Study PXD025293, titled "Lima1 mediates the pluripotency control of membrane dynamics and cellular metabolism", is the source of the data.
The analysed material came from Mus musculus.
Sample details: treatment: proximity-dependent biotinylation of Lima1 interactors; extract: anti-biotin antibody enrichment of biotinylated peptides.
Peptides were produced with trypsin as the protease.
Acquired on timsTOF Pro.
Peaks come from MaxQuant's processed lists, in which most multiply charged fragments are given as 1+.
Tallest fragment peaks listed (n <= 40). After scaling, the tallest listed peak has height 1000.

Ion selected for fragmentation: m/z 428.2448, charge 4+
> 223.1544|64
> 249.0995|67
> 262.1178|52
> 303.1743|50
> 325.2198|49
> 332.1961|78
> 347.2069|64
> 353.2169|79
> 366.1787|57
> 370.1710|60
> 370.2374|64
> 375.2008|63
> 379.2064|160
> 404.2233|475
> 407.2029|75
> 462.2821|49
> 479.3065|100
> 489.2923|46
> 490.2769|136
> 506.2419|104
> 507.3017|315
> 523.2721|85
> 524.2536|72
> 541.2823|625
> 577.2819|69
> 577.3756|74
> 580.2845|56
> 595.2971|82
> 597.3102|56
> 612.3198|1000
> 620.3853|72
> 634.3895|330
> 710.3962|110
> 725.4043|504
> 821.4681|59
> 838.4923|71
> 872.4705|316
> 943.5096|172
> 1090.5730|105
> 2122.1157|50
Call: KLQHLFAFLAHTQR
ID confidence: confident
Chemical formula: C80H124N24O18; Calculated monoisotopic mass: 1708.9525 Da; Share of listed intensity explained: 76%; Bonds covered: 9 of 13; Source protein: Ubiquitin carboxyl-terminal hydrolase 38 (Usp38, Q8BW70); Protein's organism: Mus musculus; Precursor neutral mass: 1708.950 Da
Interpreted peaks:
y2 303.1743
int LFA 332.1961
b3-17 353.2169
int FAF 366.1787
int LQH 379.2064
y3 404.2233
a4 479.3065
b4-18 489.2923
b4-17 490.2769
b4 507.3017
y4-18 523.2721
y4-17 524.2536
y4 541.2823
y5-17 595.2971
y5 612.3198
b5 620.3853
y6 725.4043
b7-17 821.4681
b7 838.4923
y7 872.4705
y8 943.5096
y9 1090.5730